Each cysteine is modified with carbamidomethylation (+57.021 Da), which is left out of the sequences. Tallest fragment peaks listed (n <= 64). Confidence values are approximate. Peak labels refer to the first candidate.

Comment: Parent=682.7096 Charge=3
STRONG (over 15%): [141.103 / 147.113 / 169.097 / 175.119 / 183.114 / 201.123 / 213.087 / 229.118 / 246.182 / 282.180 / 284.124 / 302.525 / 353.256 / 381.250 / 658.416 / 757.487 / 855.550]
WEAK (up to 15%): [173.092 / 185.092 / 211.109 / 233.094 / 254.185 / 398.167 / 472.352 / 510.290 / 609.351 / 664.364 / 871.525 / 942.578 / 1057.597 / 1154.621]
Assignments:
  282.180 int(PAI)
  284.124 int(PAD)
  201.123 a2
  658.416 y6
  381.250 int(VPAI)
  147.113 y1
  246.182 y2
  229.118 b2
  757.487 y7
  609.351 b6
  472.352 y4
  1057.597 y10
  871.525 y8
  1154.621 y11
  398.167 int(PDAN)
  942.578 y9
  510.290 b5
  211.109 b2-18
Sequences that fit:
  EVPAIVPADPDANVADLLVK (very strong, 99%)
Mods: none; Formula: C92H152N22O30; Explained intensity: 62%; Backbone bonds with an ion: 12 of 19; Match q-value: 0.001; Neutral mass: 2045.107 Da; Termini: one end was not made by the enzyme; Residues the ladder does not order: E1-V2, P3-I5, P7-D9, A15-D16

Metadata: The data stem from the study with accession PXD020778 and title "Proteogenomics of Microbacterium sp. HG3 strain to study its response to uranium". In terms of species, the sample is from Microbacterium sp. Sample conditions: strain: HG3. The proteins were cleaved with trypsin. Recorded on Q Exactive HF.